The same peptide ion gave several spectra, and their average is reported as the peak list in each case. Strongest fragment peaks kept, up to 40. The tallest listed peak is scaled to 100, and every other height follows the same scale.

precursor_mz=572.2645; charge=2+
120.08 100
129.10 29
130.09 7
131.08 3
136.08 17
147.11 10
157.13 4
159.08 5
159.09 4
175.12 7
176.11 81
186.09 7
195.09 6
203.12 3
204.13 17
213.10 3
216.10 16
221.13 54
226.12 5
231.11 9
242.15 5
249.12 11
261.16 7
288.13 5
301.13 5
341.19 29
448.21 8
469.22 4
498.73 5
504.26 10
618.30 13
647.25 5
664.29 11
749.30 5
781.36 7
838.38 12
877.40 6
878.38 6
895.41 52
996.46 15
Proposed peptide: FTGGYNYHGK (0.99)
PTMs: none | Elemental formula: C53H70N14O15 | Theoretical neutral mass: 1142.5145 Da | Protein: Peptidase T (pepT, P29745) | Position in protein: 372-381 | Taxon: Escherichia coli | Stretches of unproven order: none
Labelled peaks: 120.08 -> F immonium, 129.10 -> y1-H2O, 130.09 -> y1-NH3, 131.08 -> internal TG-CO, 136.08 -> Y immonium, 147.11 -> y1, 159.08 -> internal TG, 195.09 -> internal HG, 204.13 -> y2, 216.10 -> internal TGG, 221.13 -> a2, 231.11 -> b2-H2O, 249.12 -> b2, 288.13 -> b3-H2O, 301.13 -> internal YH, 341.19 -> y3, 448.21 -> y8²⁺, 498.73 -> y9²⁺, 504.26 -> y4, 618.30 -> y5, 781.36 -> y6, 838.38 -> y7, 878.38 -> y8-NH3, 895.41 -> y8, 996.46 -> y9

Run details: Source organism: Escherichia coli. Ion dissociation was performed by HCD.